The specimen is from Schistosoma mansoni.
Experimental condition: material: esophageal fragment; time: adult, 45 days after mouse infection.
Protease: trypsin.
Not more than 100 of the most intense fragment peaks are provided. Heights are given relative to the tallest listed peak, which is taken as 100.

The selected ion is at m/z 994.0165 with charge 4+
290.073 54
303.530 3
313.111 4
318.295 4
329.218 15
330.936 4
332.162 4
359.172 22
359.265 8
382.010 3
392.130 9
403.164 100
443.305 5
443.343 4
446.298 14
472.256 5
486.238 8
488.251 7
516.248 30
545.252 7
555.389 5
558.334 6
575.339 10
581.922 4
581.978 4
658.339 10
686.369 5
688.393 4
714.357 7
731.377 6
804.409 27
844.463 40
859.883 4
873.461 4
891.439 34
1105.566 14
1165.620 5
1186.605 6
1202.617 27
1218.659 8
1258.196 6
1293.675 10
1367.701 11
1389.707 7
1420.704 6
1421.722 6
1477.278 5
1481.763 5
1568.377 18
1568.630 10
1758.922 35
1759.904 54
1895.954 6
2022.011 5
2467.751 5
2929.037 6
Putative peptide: C(+57.02)ELISKIPNFWLTTFINHPQLSDLLTSNDESVLK, probability 0.90
Elemental formula: C180H282N44O55S; Precursor error: +0.7 ppm; Bond coverage: 15 of 33; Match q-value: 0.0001; Precursor neutral mass: 3972.037 Da
Labelled peaks: 359.265 y_3, 446.298 y_4, 575.339 y_5, 804.409 y_7, 891.439 y_8, 1105.566 y_10, 1218.659 y_11, 1420.704 y_13, 1758.922 y_16, 1895.954 y_17, 403.164 b_3, 516.248 b_4, 731.377 b_6, 844.463 b_7, 1202.617 b_10, 658.339 y_12-H2O++, 714.357 b_6-NH3, 488.251 a_4, 329.218 internal-ISK, 359.172 internal-PNF, 472.256 internal-IPNF, 545.252 internal-PNFW